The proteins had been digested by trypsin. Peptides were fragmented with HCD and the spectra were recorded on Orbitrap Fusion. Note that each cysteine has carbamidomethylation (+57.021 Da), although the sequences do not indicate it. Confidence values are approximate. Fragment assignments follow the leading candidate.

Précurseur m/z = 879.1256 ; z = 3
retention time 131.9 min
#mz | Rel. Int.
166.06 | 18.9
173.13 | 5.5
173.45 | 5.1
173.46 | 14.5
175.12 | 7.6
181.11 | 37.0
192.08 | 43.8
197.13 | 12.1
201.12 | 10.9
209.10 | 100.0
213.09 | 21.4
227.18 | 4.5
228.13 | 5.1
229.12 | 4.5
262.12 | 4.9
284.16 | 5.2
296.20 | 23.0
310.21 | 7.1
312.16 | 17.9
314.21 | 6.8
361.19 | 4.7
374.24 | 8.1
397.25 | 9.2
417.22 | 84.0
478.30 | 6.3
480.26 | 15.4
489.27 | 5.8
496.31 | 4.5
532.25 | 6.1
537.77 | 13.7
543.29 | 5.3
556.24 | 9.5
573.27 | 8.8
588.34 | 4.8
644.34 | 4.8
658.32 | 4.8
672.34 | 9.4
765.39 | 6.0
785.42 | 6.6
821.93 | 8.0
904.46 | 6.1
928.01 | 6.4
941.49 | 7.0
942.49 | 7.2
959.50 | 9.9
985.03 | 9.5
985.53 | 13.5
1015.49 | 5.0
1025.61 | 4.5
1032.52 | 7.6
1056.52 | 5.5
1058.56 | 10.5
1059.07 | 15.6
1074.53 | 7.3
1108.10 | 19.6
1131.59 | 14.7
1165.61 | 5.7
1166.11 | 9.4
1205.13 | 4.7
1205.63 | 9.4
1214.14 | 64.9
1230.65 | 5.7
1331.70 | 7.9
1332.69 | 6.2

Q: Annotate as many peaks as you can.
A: 175.12: y1, 417.22: y4, 532.25: y5, 959.50: y9, 480.26: y9++, 1074.53: y10, 537.77: y10++, 765.39: y14++, 821.93: y15++, 928.01: y17++, 985.03: y18++, 1058.56: y19++, 1108.10: y20++, 1165.61: y21++, 1214.14: y22++, 209.10: b2, 941.49: y9-H2O, 942.49: y9-NH3, 1056.52: y10-H2O, 1205.13: y22-H2O++, 1205.63: y22-NH3++, 181.11: a2, 213.09: int. PD, 227.18: int. LL, 228.13: int. QV, 229.12: int. LD, 262.12: int. FN, 312.16: int. PDV, 361.19: int. VFN, 573.27: int. PDVFN, 672.34: int. PDVFNV, 985.53: y18++ M+1, 1059.07: y19++ M+1, 1166.11: y21++ M+1

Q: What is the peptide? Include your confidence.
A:
  AHPDVFNVLLQVLDDGRLTDGQGR, 99%
Apparently also in the isolation window: ISILTVVQNMAVDGVAK [z=2] - 201.12: b2, 314.21: b3, 374.24: y4, 489.27: y5, 588.34: y6, 904.46: y9, 1032.52: y10, 1131.59: y11, 1230.65: y12, 1331.70: y13